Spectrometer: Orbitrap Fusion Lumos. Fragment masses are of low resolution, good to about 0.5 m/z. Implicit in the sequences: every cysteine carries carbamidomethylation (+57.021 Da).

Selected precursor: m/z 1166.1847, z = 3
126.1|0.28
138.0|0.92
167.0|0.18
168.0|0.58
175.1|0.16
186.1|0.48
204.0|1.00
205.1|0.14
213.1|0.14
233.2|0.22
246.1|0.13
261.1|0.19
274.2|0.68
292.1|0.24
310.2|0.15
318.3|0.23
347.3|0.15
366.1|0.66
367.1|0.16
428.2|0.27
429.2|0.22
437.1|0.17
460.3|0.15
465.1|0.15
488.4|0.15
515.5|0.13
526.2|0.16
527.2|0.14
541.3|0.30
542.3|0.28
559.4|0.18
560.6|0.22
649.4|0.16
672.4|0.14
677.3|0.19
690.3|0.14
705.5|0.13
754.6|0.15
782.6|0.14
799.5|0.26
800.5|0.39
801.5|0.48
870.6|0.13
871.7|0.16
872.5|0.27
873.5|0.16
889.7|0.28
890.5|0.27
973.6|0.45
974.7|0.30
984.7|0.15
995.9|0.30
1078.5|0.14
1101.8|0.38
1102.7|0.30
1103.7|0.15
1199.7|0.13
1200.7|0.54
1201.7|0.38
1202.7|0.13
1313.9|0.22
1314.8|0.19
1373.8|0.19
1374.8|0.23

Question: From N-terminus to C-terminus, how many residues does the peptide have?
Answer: 31 amino acid residues.

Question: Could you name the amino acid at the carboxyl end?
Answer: Arginine (R)

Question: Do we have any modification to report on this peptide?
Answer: Yes, modified as follows: phosphorylation on T7.

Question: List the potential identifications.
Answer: APGPRDT[Phospho]DDDEEEPDPYGFIVQTAEIAEIAR, probability 98%

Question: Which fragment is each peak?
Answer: 175.1 = y1 +R; 246.1 = y2 +A; 488.4 = y4 +EI; 559.4 = y5 +A; 672.4 = y6 +I; 801.5 = y7 +E; 872.5 = y8 +A; 973.6 = y9 +T; 1101.8 = y10 +Q; 1200.7 = y11 +V; 1313.9 = y12 +I; 889.7 = y16²⁺; 995.9 = y18²⁺ +PD; 754.6 = b13²⁺; 677.3 = b7-H3PO4; 705.5 = b13-H3PO4²⁺; 873.5 = y8 13C; 974.7 = y9 13C; 1102.7 = y10 13C; 1201.7 = y11 13C; 1314.8 = y12 13C

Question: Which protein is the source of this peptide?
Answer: Centrosomal protein of 170 kDa protein B (CEP170B, Q9Y4F5), residues 1298 to 1328.

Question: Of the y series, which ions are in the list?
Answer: y1, y2, y4, y5, y6, y7, y8, y9, y10, y11, y12, y16 and y18.

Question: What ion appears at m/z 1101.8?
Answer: The m/z 1101.8 peak is y10, meaning the last 10 residues (QTAEIAEIAR), charge 1+.